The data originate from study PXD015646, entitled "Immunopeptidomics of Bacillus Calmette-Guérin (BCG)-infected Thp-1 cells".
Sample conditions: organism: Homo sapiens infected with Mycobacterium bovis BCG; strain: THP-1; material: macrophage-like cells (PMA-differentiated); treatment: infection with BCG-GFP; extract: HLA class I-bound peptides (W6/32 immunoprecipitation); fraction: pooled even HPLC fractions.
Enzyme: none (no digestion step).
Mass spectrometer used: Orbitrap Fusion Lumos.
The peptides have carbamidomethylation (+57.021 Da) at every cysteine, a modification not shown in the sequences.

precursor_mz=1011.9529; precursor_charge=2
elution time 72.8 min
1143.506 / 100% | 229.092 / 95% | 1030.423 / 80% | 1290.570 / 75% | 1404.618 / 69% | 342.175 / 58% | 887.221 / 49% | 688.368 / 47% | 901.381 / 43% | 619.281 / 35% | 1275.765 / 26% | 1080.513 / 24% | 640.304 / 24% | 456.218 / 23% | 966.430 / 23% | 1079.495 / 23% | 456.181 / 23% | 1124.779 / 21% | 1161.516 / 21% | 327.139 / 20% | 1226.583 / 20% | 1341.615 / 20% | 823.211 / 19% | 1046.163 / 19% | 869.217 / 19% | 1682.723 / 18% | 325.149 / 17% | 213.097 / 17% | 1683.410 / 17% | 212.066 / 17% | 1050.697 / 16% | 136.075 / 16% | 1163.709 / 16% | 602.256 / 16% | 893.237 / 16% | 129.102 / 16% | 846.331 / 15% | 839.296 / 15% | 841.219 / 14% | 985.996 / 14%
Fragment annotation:
y(2)	213.10
y(3)	327.14
y(4)	456.18
y(6)	640.30
y(8)	901.38
y(9)	1030.42
y(10)	1143.51
y(11)	1290.57
y(12)	1404.62
b(2)	229.09
b(3)	342.18
b(4)	456.22
b(5)	619.28
y(9)-CH4SO	966.43
y(11)-CH4SO	1226.58
b(2)-NH3	212.07
b(3)-NH3	325.15
b(5)-NH3	602.26
immonium Y	136.08
Potential peptides:
1. NNLNYNFLENM(ox)ALENHG (99%)
Modified residues: oxidation on M11; Chemical formula: C86H127N25O30S; Theoretical neutral mass: 2021.8901 Da; Matched intensity: 63%; Backbone bonds with an ion: 12 of 16; Protein: Inter-alpha-trypsin inhibitor heavy chain H3 (ITIH3, Q06033); Location: 429-445; Measured neutral mass: 2021.891 Da; Residues the ladder does not order: N10-M11, A12-L13, H16-G17